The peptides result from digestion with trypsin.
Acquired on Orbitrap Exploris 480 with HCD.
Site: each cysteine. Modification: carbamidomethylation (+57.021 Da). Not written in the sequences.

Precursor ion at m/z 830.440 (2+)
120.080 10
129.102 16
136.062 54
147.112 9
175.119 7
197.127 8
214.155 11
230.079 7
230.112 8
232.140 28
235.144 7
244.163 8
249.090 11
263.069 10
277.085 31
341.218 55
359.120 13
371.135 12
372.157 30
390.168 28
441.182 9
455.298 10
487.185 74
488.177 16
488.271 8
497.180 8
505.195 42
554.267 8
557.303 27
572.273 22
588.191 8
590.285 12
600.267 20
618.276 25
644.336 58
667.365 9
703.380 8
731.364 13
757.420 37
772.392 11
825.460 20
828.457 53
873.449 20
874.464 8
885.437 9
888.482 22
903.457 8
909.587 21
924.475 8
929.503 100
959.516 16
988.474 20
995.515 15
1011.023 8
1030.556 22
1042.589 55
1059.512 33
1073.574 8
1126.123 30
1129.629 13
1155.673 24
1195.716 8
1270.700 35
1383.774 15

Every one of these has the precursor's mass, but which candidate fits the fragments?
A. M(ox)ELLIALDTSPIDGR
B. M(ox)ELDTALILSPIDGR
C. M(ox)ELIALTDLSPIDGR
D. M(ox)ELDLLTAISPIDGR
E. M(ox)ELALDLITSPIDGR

M(ox)ELDLLTAISPIDGR, labeled D. Compare the matched b and y ions: 8 for A, 12 for B, 10 for C, 17 for D and 8 for E.

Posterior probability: 90%
Fragment matches: 175.119 (y1+); 232.140 (y2+); 557.303 (y5+); 644.336 (y6+); 757.420 (y7+); 828.457 (y8+); 929.503 (y9+); 1042.589 (y10+); 1155.673 (y11+); 1270.700 (y12+); 1383.774 (y13+); 277.085 (b2+); 390.168 (b3+); 505.195 (b4+); 618.276 (b5+); 731.364 (b6+); 903.457 (b8+); 372.157 (b3-H2O+); 487.185 (b4-H2O+); 600.267 (b5-H2O+); 667.365 (b6-CH4SO+); 885.437 (b8-H2O+); 249.090 (a2+); 590.285 (a5+)